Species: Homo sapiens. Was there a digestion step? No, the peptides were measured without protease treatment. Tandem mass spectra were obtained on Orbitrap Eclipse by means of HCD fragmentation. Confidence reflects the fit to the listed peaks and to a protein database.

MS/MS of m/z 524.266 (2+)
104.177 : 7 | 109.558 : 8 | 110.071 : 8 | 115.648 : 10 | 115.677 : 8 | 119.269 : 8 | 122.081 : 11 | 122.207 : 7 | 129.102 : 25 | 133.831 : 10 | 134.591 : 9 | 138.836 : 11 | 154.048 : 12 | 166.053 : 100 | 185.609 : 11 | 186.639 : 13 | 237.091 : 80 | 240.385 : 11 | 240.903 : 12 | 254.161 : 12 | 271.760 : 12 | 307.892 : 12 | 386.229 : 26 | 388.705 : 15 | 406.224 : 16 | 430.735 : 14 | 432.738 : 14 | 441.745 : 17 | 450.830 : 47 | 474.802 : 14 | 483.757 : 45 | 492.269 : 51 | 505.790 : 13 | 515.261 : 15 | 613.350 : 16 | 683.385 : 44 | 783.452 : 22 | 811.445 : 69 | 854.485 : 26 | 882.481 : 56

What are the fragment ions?
166.053 is y1, 237.091 is y2, 811.445 is b7, 882.481 is b8, 492.269 is precursor-CH4SO++, 683.385 is b6, 854.485 is a8, 783.452 is a7, 441.745 is b8++, 406.224 is b7++, 515.261 is precursor-H2O++, 432.738 is b8-H2O++, 254.161 is b2

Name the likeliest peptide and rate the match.
RPKTEAQAM[Oxidation] [95%]

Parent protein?
G-protein coupled receptor-associated sorting protein 2 (GPRASP2, Q96D09), residues 61 to 69.

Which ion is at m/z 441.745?
m/z: 441.745 | Ion: b8++ | Description: the first 8 residues (RPKTEAQA), charge 2+

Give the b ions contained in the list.
b2, b6, b7 and b8.

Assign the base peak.
m/z 166.053: y1, the last residue (M), charge 1+.